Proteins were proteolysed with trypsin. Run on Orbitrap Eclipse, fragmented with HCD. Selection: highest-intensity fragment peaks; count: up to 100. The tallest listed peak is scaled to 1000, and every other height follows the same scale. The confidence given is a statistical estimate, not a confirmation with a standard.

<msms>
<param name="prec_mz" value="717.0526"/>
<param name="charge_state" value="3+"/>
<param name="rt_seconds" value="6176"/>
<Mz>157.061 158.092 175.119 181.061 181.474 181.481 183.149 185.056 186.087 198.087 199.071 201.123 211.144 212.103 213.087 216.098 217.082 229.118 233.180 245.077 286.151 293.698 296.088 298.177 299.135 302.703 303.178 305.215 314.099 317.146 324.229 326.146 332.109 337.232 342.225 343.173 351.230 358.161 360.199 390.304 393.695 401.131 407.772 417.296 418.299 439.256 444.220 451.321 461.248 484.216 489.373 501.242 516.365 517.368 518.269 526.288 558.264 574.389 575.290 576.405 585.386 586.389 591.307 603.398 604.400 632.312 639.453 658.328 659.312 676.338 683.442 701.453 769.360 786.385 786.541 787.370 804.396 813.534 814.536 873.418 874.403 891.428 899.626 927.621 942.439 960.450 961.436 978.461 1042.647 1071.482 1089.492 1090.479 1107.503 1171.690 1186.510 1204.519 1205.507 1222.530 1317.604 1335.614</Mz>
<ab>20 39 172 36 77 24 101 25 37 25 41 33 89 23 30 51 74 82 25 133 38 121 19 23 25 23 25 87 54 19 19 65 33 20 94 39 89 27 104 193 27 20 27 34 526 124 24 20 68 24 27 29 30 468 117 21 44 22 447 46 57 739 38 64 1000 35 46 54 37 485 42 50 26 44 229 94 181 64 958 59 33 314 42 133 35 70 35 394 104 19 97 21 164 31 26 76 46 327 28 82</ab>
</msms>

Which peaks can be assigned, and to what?
175.119: y1
303.178: y2
360.199: y3
461.248: y4
518.269: y5
575.290: y6
676.338: y7
804.396: y8
891.428: y9
978.461: y10
1107.503: y11
1222.530: y12
1335.614: y13
418.299: b1
517.368: b2
604.400: b3
701.453: b4
814.536: b5
927.621: b6
1042.647: b7
1171.690: b8
158.092: y1-NH3
286.151: y2-NH3
343.173: y3-NH3
444.220: y4-NH3
501.242: y5-NH3
558.264: y6-NH3
658.328: y7-H2O
659.312: y7-NH3
786.385: y8-H2O
787.370: y8-NH3
393.695: y8-H2O++
873.418: y9-H2O
874.403: y9-NH3
960.450: y10-H2O
961.436: y10-NH3
1089.492: y11-H2O
1090.479: y11-NH3
1204.519: y12-H2O
1205.507: y12-NH3
1317.604: y13-H2O
586.389: b3-H2O
683.442: b4-H2O
390.304: a1
489.373: a2
576.405: a3
786.541: a5
899.626: a6
183.149: internal PL-CO
186.087: internal GQ
198.087: internal SQ-H2O
199.071: internal ES-H2O
201.123: internal ID-CO
211.144: internal PL
216.098: internal SQ
217.082: internal ES
229.118: internal ID
245.077: internal DE
298.177: internal SPL
299.135: internal SQT-H2O
314.099: internal DES-H2O
317.146: internal SQT
324.229: internal PLI
332.109: internal DES
358.161: internal IDE
439.256: internal PLID
305.215: cleaved tag

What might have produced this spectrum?
(+304.21)-IVSPLIDESSQTGGTGQR, 99%